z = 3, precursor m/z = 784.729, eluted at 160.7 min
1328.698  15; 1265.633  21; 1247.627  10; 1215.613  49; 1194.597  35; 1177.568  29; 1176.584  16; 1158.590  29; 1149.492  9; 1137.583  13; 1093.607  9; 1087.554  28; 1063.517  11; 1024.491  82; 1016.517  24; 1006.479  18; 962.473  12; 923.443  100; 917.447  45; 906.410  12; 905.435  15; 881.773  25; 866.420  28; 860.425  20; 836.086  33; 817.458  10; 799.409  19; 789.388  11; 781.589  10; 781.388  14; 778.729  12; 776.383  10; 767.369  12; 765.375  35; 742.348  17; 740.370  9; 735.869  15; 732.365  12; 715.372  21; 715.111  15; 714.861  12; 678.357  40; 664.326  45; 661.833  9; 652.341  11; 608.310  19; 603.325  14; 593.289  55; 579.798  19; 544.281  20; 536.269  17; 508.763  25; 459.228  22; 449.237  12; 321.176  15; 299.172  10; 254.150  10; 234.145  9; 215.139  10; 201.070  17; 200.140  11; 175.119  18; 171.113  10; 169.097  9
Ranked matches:
#1 GLREFGEQVAAGLTGTTAGSGASSK (99%)
Formula: C98H162N30O37 | Monoisotopic mass: 2351.1717 Da | Matched intensity: 70% | Backbone bonds with an ion: 18 of 24 | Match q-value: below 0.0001 | Order not shown by the fragments: G1-L2, R3-F5, G6-E7, G21-A22, S24-K25
Assigned peaks:
y2 234.145
y3 321.176
y5 449.237
y6 536.269
y7 593.289
y8 664.326
y9 765.375
y10 866.420
y11 923.443
y12 1024.491
y13 1137.583
y14 1194.597
y15 1265.633
b2 171.113
b5 603.325
b7 789.388
b8 917.447
b8^2+ 459.228
b9 1016.517
b9^2+ 508.763
b10 1087.554
b10^2+ 544.281
b11 1158.590
b11^2+ 579.798
b12 1215.613
b12^2+ 608.310
b13 1328.698
b14^2+ 715.372
y11-H2O 905.435
y11-NH3 906.410
y12-H2O 1006.479
y14-H2O 1176.584
y14-NH3 1177.568
y15-H2O 1247.627
p-H2O^3+ 778.729
LT internal 215.139
QVA internal 299.172

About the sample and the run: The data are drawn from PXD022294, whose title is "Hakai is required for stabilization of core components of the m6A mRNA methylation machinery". Organism: Drosophila melanogaster. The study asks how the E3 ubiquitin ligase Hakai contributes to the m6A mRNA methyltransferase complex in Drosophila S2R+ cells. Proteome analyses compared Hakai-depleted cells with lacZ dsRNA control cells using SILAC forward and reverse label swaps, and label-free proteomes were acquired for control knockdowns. Sample details: strain: S2R+; material: cells; genotype: control knockdown (lacZ dsRNA). Digestion: trypsin. Instrument: Q Exactive Plus, HCD.